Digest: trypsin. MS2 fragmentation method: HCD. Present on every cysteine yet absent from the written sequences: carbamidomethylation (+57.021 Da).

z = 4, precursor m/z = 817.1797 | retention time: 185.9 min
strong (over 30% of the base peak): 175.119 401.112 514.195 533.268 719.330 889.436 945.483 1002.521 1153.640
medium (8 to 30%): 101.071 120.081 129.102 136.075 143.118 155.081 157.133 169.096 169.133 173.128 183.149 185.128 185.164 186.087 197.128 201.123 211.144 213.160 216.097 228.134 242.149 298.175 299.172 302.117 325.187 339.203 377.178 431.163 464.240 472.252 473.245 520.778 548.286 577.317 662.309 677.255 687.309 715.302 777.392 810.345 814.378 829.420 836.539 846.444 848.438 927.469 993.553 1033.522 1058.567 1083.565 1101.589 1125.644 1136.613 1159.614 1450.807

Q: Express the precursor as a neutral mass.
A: 3264.690 Da, calculated as (m/z − 1.00728) × 4.

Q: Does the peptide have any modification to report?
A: Yes, it carries oxidation on M16.

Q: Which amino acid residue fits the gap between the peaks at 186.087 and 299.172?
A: The gap amounts to 113.085; the matching residue is leucine or isoleucine (L/I) at residue mass 113.084.

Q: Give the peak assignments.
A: 101.071 is a1 | 136.075 is imm(Y) | 155.081 is int. PG | 157.133 is int. IA-CO | 169.133 is int. PV-CO | 173.128 is int. VT-CO | 175.119 is y1 | 183.149 is int. LP-CO | 185.128 is int. IA | 185.164 is int. VI-CO | 186.087 is b2 | 197.128 is int. PV | 201.123 is int. VT | 211.144 is int. LP | 213.160 is int. VI | 228.134 is int. AGV | 298.175 is int. PVT | 299.172 is b3 | 302.117 is int. PGM[+15.9949] | 377.178 is y3 | 472.252 is b8++ | 520.778 is b9++ | 533.268 is y5 | 548.286 is int. LYDR | 577.317 is b10++ | 662.309 is y6 | 719.330 is y7 | 829.420 is b7-NH3 | 846.444 is b7 | 889.436 is y9 | 1002.521 is y10 | 1033.522 is b20++ | 1101.589 is y11 | 1125.644 is a10 | 1136.613 is b10-NH3 | 1153.640 is b10 | 1450.807 is b13

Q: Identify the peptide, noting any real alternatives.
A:
1. QGLYDRLPPLPVTPGM[+15.9949]EGAGVVIAVGEGVSDR - 99%

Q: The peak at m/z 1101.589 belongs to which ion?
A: m/z 1101.589, ion y11, the last 11 residues (VIAVGEGVSDR), charge 1+.